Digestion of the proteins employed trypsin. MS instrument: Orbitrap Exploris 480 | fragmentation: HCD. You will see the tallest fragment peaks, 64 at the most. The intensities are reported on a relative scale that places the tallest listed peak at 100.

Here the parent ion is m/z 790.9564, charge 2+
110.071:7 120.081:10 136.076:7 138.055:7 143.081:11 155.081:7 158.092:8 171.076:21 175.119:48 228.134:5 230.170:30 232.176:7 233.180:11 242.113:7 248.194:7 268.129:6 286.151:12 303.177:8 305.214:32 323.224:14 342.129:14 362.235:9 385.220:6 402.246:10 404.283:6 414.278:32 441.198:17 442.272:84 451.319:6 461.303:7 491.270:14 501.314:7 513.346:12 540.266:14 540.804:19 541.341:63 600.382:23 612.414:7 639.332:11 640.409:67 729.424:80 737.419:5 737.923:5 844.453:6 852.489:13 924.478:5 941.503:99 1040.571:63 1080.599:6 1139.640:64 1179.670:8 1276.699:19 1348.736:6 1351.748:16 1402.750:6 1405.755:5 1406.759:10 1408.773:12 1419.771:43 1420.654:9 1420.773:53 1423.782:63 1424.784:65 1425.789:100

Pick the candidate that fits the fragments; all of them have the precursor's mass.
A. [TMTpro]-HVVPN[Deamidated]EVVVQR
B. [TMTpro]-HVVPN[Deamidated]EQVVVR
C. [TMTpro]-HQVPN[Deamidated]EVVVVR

Answer A: [TMTpro]-HVVPN[Deamidated]EVVVQR.

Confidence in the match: 0.99
What each peak is: 110.071 is H immonium, 158.092 is y1-NH3, 175.119 is y1, 228.134 is internal-VQ, 286.151 is y2-NH3, 303.177 is y2, 305.214 is intact tag, 342.129 is internal-PN[Deamidated]E, 385.220 is y3-NH3, 402.246 is y3, 414.278 is a1, 441.198 is internal-VPN[Deamidated]E, 442.272 is b1, 491.270 is b6++, 501.314 is y4, 513.346 is a2, 540.266 is internal-PN[Deamidated]EVV, 540.804 is b7++, 541.341 is b2, 600.382 is y5, 612.414 is a3, 639.332 is internal-PN[Deamidated]EVVV, 640.409 is b3, 729.424 is y6, 844.453 is y7, 852.489 is b5, 924.478 is y8-NH3, 941.503 is y8, 1040.571 is y9, 1080.599 is b7, 1139.640 is y10, 1179.670 is b8